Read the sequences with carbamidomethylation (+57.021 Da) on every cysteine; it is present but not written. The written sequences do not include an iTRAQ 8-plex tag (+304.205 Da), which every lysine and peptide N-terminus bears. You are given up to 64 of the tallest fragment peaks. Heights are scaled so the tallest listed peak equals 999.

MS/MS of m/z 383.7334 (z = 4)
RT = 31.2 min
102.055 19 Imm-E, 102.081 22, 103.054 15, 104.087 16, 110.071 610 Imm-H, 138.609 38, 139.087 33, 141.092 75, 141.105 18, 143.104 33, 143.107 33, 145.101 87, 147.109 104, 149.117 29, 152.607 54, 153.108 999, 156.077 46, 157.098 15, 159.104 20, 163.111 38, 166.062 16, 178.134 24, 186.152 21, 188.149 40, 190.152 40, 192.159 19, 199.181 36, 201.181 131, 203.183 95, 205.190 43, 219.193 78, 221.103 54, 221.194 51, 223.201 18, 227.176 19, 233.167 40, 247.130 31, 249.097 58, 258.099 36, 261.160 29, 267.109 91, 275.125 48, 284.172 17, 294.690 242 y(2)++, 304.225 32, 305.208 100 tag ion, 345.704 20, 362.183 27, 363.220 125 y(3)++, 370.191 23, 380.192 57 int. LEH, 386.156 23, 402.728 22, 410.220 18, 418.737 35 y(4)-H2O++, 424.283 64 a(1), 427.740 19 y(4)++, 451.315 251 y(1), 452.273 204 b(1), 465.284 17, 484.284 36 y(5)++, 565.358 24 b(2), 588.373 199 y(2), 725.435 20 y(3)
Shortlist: {"FLLEHHK": "99%"}
Modified residues: only the fixed ones
Elemental formula: C58[13C]14H114N18[15N]2O16
Mass error: -5.7 ppm
Explained intensity: 41%
Bonds covered: 6 of 6
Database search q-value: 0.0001
Measured neutral mass: 1530.904 Da
Stretches of unproven order: none

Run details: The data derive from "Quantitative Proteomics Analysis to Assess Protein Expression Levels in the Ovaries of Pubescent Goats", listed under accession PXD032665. The sample was obtained from Capra hircus. Experimental condition: strain: Anhui white goat; material: ovary; itraq mix: prepubertal and pubertal ovaries. Proteins were subjected to digestion with trypsin. The spectra were recorded on Q Exactive HF.